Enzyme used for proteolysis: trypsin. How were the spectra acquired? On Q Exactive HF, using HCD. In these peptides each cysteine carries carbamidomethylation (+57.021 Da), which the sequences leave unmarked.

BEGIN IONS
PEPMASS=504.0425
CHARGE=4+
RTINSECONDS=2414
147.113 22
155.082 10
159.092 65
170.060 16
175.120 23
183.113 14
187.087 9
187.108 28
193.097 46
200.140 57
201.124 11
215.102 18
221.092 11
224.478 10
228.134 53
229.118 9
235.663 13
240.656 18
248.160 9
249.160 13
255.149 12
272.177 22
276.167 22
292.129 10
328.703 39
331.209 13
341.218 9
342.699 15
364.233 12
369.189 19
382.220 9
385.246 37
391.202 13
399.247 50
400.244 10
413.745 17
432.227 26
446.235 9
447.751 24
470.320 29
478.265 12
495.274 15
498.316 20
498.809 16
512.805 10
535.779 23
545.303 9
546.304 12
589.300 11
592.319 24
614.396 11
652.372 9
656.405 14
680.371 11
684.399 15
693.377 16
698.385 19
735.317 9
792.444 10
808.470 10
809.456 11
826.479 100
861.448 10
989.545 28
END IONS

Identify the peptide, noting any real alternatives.
RGGKVWINIYPDRPLTK
Estimated confidence: 0.99

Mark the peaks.
826.479 is y(7), 159.092 is W immonium, 399.247 is b(4), 470.320 is a(5), 989.545 is y(8), 447.751 is b(8)-NH3(2+), 276.167 is y(7)(3+), 147.113 is y(1), 498.316 is b(5), 369.189 is internal PDR, 240.656 is b(5)-H2O(2+), 413.745 is y(7)(2+), 684.399 is b(6), 495.274 is y(8)(2+), 342.699 is b(6)(2+), 656.405 is a(6), 614.396 is y(5), 680.371 is internal PDRPLT, 809.456 is y(7)-NH3, 808.470 is y(7)-H2O, 512.805 is b(9)(2+), 341.218 is internal INI, 248.160 is y(2), 382.220 is b(4)-NH3

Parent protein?
Large ribosomal subunit protein uL16 (rplP, A0ABY6IAK6), residues 60 to 76.

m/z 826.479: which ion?
m/z 826.479 corresponds to y(7), i.e. the last 7 residues (PDRPLTK), charge 1+.

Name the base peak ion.
Identity of m/z 826.479: y(7) - the last 7 residues (PDRPLTK), charge 1+.